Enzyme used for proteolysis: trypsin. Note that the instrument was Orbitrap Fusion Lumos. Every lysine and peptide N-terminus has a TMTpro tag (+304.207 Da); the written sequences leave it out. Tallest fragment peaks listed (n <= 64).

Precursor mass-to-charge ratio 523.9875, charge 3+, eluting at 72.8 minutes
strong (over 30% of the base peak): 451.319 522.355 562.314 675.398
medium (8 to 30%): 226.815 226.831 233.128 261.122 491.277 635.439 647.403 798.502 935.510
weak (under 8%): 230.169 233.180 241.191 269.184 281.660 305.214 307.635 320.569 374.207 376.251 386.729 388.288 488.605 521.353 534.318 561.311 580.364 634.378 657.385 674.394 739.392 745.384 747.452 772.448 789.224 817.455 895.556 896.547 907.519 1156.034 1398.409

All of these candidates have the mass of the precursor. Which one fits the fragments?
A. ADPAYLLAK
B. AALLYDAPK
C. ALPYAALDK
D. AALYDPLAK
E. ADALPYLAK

Chosen: E (ADALPYLAK). In terms of matched b and y ions, the counts are 6 for A, 2 for B, 2 for C, 5 for D and 11 for E.

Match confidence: high, 99%
Explained peaks: 451.319 [y1]; 522.355 [y2]; 635.439 [y3]; 798.502 [y4]; 895.556 [y5]; 376.251 [b1]; 491.277 [b2]; 562.314 [b3]; 675.398 [b4]; 772.448 [b5]; 935.510 [b6]; 657.385 [b4-H2O]; 534.318 [a3]; 647.403 [a4]; 907.519 [a6]; 233.128 [internal-PY-CO]; 261.122 [internal-PY]; 374.207 [internal-LPY]; 305.214 [cleaved tag]